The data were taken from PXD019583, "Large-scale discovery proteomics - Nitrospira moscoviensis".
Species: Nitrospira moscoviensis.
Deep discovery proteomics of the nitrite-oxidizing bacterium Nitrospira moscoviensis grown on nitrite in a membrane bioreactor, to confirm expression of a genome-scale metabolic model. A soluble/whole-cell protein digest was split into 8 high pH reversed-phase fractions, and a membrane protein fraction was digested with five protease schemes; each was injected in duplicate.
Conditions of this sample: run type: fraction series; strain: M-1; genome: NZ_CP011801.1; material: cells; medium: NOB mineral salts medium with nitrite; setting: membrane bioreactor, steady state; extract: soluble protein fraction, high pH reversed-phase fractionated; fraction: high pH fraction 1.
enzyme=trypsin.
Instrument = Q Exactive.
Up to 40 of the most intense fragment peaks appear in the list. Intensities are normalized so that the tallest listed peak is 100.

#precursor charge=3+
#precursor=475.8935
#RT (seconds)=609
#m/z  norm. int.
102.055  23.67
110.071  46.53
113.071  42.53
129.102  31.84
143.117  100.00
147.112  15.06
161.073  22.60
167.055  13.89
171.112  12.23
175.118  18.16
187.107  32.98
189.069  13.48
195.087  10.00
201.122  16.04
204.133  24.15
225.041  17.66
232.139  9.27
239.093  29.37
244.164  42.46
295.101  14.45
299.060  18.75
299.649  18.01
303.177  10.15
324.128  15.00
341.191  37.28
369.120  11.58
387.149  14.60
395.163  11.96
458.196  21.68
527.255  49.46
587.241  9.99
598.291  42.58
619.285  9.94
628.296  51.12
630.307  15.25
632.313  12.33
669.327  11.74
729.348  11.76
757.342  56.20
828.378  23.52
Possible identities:
#1 GLDRADEAAGEHGK: secure
Modifications: none
Elemental formula: C57H92N20O23
Monoisotopic mass: 1424.6644 Da
Precursor error: -4.0 ppm
Intensity explained: 67%
Backbone bonds with an ion: 8 of 13
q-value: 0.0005
Protein match: Uncharacterized protein (NITMOv2_3719, A0A0K2GGP5)
Location: 79-92
Protein's organism: Nitrospira moscoviensis
Precursor neutral mass: 1424.659 Da
Fragment matches:
mz,ion
143.12,a2+
757.34,b7+
628.30,b6+
527.26,y5+
110.07,imm. H
598.29,y6+
341.19,y3+
187.11,y2-NH3+
129.10,y1-H2O+
204.13,y2+
102.06,imm. E
828.38,b8+
458.20,internal-DRAD
299.65,y6++
147.11,y1+
324.13,internal-GEH
387.15,internal-ADEA
171.11,b2+
395.16,internal-AGEH
729.35,a7+
669.33,y7+
195.09,internal-HG